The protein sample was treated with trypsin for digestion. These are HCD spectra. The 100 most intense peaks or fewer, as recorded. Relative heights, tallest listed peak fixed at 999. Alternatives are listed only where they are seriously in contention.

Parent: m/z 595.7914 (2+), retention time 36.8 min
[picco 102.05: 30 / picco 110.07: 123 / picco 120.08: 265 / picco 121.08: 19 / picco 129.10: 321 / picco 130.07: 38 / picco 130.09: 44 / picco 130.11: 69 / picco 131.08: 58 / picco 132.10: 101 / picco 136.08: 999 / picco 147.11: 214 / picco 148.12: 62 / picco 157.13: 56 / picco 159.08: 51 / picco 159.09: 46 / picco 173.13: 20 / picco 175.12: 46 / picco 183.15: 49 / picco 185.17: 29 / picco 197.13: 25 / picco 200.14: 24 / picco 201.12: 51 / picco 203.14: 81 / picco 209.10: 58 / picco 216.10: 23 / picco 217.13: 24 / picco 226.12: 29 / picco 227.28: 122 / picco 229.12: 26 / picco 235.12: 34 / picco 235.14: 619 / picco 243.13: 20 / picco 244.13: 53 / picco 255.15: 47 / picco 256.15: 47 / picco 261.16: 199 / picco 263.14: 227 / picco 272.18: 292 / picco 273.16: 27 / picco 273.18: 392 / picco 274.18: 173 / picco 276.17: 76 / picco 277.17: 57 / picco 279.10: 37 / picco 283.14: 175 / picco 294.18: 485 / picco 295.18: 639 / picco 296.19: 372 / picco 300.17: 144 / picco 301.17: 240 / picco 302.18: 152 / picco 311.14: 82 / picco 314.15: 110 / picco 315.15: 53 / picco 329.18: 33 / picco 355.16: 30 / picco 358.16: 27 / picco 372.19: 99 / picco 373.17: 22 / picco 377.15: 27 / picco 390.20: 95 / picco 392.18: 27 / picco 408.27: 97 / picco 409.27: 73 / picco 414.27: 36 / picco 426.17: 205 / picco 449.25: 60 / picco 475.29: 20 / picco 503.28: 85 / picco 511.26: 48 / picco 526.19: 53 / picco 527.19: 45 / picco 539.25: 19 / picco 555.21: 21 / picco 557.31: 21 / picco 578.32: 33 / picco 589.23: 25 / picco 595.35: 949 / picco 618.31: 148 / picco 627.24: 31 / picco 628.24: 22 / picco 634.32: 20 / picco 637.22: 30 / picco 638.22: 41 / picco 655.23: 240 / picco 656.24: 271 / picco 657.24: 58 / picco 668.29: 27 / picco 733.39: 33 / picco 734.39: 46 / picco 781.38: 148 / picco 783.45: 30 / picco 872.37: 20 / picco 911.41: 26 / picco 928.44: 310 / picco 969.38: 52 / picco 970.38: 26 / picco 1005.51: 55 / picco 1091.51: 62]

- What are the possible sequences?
  VYFYDIENK
Estimated confidence: near certain, 99%
Other possibilities: none

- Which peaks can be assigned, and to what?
  102.05 [imm. E]; 120.08 [imm. F]; 121.08 [imm. F 13C]; 129.10 [y_1-H2O]; 130.09 [y_1-NH3]; 130.11 [y_1-H2O 13C]; 136.08 [imm. Y]; 147.11 [y_1]; 148.12 [y_1 13C]; 235.14 [a_2]; 244.13 [y_2-NH3]; 261.16 [y_2]; 263.14 [b_2]; 358.16 [internal DIE]; 372.19 [y_3-H2O]; 373.17 [y_3-NH3]; 390.20 [y_3]; 392.18 [internal YDI]; 426.17 [internal FYD]; 503.28 [y_4]; 539.25 [internal FYDI]; 589.23 [internal YFYD]; 618.31 [y_5]; 781.38 [y_6]; 911.41 [y_7-NH3]; 928.44 [y_7]; 1091.51 [y_8]

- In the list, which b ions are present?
  b2.

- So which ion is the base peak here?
  Assignment for m/z 136.08: imm. Y, i.e. the immonium ion of tyrosine.